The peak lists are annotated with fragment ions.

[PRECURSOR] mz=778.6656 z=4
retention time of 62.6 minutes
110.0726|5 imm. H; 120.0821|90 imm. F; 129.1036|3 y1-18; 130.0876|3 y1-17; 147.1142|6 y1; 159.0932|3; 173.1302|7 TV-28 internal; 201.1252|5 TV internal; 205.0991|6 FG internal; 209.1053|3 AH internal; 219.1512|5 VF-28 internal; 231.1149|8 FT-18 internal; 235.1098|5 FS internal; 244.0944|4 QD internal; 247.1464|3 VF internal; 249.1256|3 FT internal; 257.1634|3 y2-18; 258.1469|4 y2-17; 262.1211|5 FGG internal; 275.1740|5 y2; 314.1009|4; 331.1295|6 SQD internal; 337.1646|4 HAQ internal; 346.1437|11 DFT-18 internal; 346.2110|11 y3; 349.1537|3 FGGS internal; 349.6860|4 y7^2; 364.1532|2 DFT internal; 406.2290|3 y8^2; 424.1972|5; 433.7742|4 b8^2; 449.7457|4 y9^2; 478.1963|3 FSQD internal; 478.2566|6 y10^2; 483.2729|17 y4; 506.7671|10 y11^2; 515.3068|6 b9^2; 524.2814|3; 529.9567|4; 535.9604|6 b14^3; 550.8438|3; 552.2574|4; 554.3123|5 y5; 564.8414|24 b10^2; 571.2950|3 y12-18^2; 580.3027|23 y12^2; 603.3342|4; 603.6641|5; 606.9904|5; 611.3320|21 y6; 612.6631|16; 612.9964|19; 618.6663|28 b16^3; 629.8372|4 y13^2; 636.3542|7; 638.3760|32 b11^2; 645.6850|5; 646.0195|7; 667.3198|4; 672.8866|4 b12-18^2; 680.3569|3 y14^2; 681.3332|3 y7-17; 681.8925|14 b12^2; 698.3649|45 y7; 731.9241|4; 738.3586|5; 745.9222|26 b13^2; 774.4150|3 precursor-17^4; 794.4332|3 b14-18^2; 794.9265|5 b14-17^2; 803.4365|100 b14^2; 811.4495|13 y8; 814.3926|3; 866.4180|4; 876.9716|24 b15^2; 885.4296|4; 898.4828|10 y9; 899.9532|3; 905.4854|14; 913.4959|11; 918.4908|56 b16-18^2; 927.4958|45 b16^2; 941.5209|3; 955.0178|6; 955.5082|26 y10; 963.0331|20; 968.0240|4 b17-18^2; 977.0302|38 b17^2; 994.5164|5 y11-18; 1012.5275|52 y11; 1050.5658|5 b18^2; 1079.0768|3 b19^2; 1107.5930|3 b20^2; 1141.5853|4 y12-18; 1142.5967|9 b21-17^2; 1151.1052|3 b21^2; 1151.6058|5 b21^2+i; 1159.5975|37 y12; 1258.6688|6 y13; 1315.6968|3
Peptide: GRINGRLVYVFSQDFTVFGGSLSGAHAQK
Probability correct: 99%
Modified residues: none
Elemental formula: C140H215N41O40
Precursor error: +9.1 ppm
Bond coverage: 21 of 28
Organism: Homo sapiens
Order taken from the database: G1-V8

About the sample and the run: The origin of the sample is Homo sapiens. Digestion enzyme: trypsin. The spectra were recorded with HCD fragmentation.